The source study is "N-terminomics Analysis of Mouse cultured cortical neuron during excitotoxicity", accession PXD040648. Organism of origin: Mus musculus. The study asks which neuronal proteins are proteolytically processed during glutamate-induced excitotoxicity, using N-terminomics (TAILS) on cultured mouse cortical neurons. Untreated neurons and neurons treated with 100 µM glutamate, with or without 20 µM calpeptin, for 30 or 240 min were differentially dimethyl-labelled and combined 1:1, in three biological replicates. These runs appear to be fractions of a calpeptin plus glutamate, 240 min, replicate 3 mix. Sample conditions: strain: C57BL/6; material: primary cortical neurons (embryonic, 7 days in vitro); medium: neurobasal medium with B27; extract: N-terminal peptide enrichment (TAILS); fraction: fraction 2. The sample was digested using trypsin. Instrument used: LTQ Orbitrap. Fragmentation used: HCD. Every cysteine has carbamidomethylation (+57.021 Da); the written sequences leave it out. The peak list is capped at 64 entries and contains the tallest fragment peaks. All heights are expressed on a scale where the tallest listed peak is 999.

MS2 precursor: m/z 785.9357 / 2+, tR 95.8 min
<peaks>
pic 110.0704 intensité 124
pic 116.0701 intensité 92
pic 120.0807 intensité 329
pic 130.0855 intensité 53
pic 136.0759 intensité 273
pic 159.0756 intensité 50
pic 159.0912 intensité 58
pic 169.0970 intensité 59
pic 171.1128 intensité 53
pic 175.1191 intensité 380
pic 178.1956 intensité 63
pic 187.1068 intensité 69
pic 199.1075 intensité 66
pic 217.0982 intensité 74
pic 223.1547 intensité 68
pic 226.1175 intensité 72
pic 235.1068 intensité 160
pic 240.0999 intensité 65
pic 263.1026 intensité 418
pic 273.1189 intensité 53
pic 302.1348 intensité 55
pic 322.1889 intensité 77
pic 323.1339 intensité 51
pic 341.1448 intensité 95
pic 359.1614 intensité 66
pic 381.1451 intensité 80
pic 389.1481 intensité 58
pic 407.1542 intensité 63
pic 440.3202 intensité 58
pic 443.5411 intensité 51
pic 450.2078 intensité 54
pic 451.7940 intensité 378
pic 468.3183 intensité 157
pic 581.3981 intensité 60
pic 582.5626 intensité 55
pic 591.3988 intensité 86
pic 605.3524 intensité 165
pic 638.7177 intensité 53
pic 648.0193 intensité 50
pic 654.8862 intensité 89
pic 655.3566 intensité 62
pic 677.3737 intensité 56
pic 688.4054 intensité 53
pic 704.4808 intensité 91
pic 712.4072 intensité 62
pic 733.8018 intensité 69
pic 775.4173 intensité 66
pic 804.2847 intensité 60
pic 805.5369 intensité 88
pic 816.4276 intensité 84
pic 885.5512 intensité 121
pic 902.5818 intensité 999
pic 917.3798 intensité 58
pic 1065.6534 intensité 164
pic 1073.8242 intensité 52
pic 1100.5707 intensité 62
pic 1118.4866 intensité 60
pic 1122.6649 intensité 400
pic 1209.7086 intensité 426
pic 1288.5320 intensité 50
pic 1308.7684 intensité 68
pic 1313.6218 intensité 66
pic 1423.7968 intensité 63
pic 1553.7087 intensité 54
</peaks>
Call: FDVSGYPTLK(me2)IFR (probable)
Elemental formula: C76H115N17O19 | Theoretical neutral mass: 1569.8555 Da | Mass error: +0.8 ppm | Explained intensity: 69% | Bonds covered: 11 of 12 | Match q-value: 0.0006 | From protein: Protein disulfide-isomerase A4 (Pdia4, P08003) | Protein's organism: Mus musculus | Order not shown by the fragments: K10-I11
Peak assignments:
<peaks>
pic 110.0704 intensité 124 n/a
pic 116.0701 intensité 92 n/a
pic 120.0807 intensité 329 immonium F
pic 130.0855 intensité 53 n/a
pic 136.0759 intensité 273 immonium Y
pic 159.0756 intensité 50 n/a
pic 159.0912 intensité 58 n/a
pic 169.0970 intensité 59 int VS-H2O
pic 171.1128 intensité 53 int PT-CO
pic 175.1191 intensité 380 y1
pic 178.1956 intensité 63 n/a
pic 187.1068 intensité 69 int VS
pic 199.1075 intensité 66 int PT
pic 217.0982 intensité 74 n/a
pic 223.1547 intensité 68 n/a
pic 226.1175 intensité 72 n/a
pic 235.1068 intensité 160 a2
pic 240.0999 intensité 65 n/a
pic 263.1026 intensité 418 b2
pic 273.1189 intensité 53 n/a
pic 302.1348 intensité 55 int DVS
pic 322.1889 intensité 77 y2
pic 323.1339 intensité 51 n/a
pic 341.1448 intensité 95 n/a
pic 359.1614 intensité 66 n/a
pic 381.1451 intensité 80 n/a
pic 389.1481 intensité 58 n/a
pic 407.1542 intensité 63 n/a
pic 440.3202 intensité 58 n/a
pic 443.5411 intensité 51 n/a
pic 450.2078 intensité 54 n/a
pic 451.7940 intensité 378 y7²⁺
pic 468.3183 intensité 157 int PTLK(me2)
pic 581.3981 intensité 60 n/a
pic 582.5626 intensité 55 n/a
pic 591.3988 intensité 86 y4
pic 605.3524 intensité 165 y10²⁺
pic 638.7177 intensité 53 n/a
pic 648.0193 intensité 50 n/a
pic 654.8862 intensité 89 y11²⁺
pic 655.3566 intensité 62 n/a
pic 677.3737 intensité 56 n/a
pic 688.4054 intensité 53 n/a
pic 704.4808 intensité 91 y5
pic 712.4072 intensité 62 y12²⁺
pic 733.8018 intensité 69 n/a
pic 775.4173 intensité 66 n/a
pic 804.2847 intensité 60 n/a
pic 805.5369 intensité 88 y6
pic 816.4276 intensité 84 n/a
pic 885.5512 intensité 121 y7-NH3
pic 902.5818 intensité 999 y7
pic 917.3798 intensité 58 n/a
pic 1065.6534 intensité 164 y8
pic 1073.8242 intensité 52 n/a
pic 1100.5707 intensité 62 n/a
pic 1118.4866 intensité 60 n/a
pic 1122.6649 intensité 400 y9
pic 1209.7086 intensité 426 y10
pic 1288.5320 intensité 50 n/a
pic 1308.7684 intensité 68 y11
pic 1313.6218 intensité 66 n/a
pic 1423.7968 intensité 63 y12
pic 1553.7087 intensité 54 n/a
</peaks>